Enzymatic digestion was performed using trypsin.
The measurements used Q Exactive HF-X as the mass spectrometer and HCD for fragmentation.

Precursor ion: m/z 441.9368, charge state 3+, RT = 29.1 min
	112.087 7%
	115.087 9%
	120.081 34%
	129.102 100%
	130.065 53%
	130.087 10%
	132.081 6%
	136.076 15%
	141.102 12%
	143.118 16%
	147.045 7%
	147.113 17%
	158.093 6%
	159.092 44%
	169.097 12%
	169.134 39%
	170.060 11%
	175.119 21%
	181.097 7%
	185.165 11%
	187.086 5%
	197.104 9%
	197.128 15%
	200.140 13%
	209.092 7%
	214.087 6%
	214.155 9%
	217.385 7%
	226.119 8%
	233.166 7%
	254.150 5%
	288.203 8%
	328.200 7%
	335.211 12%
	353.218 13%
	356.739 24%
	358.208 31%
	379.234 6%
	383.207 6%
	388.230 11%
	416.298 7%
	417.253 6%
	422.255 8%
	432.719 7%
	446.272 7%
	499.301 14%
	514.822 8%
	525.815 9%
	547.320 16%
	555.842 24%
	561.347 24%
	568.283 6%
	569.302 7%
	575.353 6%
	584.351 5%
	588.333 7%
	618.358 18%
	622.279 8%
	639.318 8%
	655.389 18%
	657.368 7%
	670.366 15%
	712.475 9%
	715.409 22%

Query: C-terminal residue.
Arginine, i.e. R.

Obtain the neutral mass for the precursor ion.
In daltons, 1322.789, from (m/z − 1.00728) × 3.

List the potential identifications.
GRLSVRPGIGGVR, probability 99%

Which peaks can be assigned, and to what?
{"175.119": "y1", "388.230": "y4", "655.389": "y7", "328.200": "y7 2+", "499.301": "y10 2+", "555.842": "y11 2+", "335.211": "b6 2+", "525.815": "b11 2+", "575.353": "b12 2+", "158.093": "y1-NH3", "547.320": "y11-NH3 2+", "197.104": "b2-NH3", "112.087": "imm R-NH3"}

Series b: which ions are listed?
b6, b11 and b12.